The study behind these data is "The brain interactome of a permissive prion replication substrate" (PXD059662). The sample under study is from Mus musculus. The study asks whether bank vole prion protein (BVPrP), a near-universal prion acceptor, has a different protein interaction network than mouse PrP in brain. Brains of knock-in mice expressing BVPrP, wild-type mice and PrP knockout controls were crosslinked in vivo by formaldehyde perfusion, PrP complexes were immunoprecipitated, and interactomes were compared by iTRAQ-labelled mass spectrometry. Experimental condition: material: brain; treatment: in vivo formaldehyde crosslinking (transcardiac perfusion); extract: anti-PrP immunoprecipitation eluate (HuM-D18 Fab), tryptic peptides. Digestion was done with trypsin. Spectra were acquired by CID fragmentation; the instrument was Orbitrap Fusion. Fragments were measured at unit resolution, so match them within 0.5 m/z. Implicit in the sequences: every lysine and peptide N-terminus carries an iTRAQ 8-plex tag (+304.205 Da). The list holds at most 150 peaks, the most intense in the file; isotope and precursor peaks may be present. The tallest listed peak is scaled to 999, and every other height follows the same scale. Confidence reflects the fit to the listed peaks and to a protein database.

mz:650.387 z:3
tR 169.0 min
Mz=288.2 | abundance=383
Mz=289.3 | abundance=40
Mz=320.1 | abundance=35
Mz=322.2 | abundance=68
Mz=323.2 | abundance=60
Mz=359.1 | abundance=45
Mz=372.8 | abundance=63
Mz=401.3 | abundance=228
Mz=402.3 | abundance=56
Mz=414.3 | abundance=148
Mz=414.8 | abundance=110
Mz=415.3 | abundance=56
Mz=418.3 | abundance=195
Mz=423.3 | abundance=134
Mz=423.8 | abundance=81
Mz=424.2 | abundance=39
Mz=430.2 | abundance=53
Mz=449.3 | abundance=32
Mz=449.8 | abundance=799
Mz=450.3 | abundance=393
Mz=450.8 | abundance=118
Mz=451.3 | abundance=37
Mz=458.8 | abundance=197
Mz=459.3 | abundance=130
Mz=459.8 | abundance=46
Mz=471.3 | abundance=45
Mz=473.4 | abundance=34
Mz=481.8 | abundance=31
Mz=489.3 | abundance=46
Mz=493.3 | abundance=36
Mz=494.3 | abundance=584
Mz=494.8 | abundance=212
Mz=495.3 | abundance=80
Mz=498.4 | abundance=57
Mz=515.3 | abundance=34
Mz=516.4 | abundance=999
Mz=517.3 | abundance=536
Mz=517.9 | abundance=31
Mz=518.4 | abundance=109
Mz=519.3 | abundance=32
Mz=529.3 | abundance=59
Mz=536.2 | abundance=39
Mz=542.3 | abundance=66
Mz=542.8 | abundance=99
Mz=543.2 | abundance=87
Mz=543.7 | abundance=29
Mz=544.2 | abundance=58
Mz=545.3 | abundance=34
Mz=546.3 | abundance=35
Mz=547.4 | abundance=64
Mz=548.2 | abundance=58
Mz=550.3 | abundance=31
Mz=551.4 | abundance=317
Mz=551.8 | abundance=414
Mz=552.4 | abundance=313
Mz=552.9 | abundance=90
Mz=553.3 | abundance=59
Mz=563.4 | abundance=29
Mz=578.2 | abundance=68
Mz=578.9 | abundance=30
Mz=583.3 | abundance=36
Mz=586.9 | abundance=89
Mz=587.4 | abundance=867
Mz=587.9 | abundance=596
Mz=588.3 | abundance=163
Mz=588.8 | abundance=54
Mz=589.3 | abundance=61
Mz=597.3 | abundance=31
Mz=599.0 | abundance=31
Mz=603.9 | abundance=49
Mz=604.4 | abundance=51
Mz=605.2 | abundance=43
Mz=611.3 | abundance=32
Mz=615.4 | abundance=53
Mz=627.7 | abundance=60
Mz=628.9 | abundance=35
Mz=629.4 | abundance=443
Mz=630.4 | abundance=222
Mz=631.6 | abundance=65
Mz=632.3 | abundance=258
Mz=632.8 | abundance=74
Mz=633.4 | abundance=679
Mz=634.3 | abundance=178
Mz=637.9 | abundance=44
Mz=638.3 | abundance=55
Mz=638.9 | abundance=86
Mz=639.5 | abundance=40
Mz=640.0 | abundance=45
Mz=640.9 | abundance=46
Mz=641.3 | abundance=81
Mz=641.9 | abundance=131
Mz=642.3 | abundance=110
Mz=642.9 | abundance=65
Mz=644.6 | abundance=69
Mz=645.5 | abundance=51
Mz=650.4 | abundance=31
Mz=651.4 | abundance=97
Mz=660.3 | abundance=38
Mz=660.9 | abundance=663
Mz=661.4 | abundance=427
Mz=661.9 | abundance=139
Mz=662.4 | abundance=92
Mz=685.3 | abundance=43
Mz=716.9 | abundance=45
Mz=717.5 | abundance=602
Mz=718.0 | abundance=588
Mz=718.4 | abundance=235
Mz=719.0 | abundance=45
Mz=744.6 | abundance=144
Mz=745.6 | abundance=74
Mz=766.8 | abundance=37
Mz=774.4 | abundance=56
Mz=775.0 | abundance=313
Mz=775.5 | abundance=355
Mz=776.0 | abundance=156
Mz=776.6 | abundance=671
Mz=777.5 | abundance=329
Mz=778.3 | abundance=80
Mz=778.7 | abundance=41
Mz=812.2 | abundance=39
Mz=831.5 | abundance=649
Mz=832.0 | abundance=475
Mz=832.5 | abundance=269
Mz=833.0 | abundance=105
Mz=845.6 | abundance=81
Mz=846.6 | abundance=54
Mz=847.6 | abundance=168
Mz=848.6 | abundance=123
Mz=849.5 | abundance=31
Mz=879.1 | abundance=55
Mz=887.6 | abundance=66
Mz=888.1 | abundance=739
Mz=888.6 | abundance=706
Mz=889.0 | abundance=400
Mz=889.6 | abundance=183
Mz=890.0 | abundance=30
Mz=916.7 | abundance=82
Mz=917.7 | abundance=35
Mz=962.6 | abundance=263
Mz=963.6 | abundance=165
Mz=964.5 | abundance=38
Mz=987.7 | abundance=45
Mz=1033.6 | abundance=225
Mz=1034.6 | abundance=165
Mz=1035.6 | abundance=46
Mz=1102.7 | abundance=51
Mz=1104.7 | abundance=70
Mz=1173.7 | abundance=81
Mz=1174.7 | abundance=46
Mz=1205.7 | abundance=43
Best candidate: IVQVTAADAFLDLIR
Certainty: high, 99%
Calculated mass: 1948.1300 Da; Share of listed intensity explained: 40%; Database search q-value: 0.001; Taxon: Mus musculus; Neutral mass: 1948.139 Da; Order not shown by the fragments: V2-V4
Fragment assignments: 516.4: y4, 587.4: b9²⁺, 888.1: b14²⁺, 776.6: y6, 660.9: b10²⁺, 831.5: b13²⁺, 494.3: b7²⁺, 629.4: y5, 551.8: b8²⁺, 288.2: y2, 777.5: y6+i, 775.0: b12²⁺, 962.6: y8, 401.3: y3, 1033.6: y9, 630.4: y5+i, 418.3: b1, 847.6: y7, 963.6: y8+i, 1034.6: y9+i, 744.6: b4, 916.7: b6, 1173.7: b9, 845.6: b5, 745.6: b4+i, 1104.7: y10, 498.4: y4-H2O, 402.3: y3+i, 846.6: b5+i, 1102.7: b8, 489.3: a2, 1174.7: b9+i, 987.7: b7, 1205.7: y11, 917.7: b6+i, 481.8: y8²⁺